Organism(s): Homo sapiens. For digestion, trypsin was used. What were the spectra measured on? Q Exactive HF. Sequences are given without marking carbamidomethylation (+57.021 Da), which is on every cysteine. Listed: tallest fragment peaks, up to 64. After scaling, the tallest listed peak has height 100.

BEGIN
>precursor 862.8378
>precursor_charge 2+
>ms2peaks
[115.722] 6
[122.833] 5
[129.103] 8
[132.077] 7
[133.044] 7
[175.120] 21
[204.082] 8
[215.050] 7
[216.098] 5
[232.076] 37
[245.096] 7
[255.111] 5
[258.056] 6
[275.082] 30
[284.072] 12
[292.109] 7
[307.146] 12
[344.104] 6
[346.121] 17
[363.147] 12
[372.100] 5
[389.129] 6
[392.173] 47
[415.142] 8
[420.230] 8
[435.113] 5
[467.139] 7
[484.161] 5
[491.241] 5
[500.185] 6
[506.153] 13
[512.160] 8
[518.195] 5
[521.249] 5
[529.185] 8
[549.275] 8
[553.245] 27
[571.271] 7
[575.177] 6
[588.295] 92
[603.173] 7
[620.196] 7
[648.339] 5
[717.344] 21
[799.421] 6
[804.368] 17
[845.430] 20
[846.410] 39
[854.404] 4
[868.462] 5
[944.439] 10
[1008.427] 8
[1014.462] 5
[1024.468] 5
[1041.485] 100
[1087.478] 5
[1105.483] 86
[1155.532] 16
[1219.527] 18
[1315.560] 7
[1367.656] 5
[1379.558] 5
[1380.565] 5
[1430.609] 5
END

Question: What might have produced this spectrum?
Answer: ACNCNPM[Oxidation]GSEPVGCR
Reliability: secure, 99%

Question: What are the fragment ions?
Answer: 133.04 [Imm-C(cam)], 175.12 [y1+], 204.08 [a2+], 232.08 [b2+], 245.10 [int(PM[Oxidation])], 275.08 [int(CN)], 346.12 [b3+], 389.13 [int(NCN)], 392.17 [y3+], 435.11 [int(CNC)], 491.24 [y4+], 506.15 [b4+], 518.20 [int(PM[Oxidation]GSE)], 521.25 [y10-CH4SO++], 553.25 [y10++], 571.27 [y5-NH3+], 588.30 [y5+], 603.17 [b5-NH3+], 620.20 [b5+], 717.34 [y6+], 804.37 [y7+], 1008.43 [y9+], 1041.49 [y10-CH4SO+], 1087.48 [y10-H2O+], 1105.48 [y10+], 1155.53 [y11-CH4SO+], 1219.53 [y11+], 1315.56 [y12-CH4SO+], 1379.56 [y12+], 1380.57 [y12+ isotope]

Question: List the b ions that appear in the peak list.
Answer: b2, b3, b4 and b5.

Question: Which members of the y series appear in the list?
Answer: y1, y3, y4, y5, y6, y7, y9, y10, y11 and y12.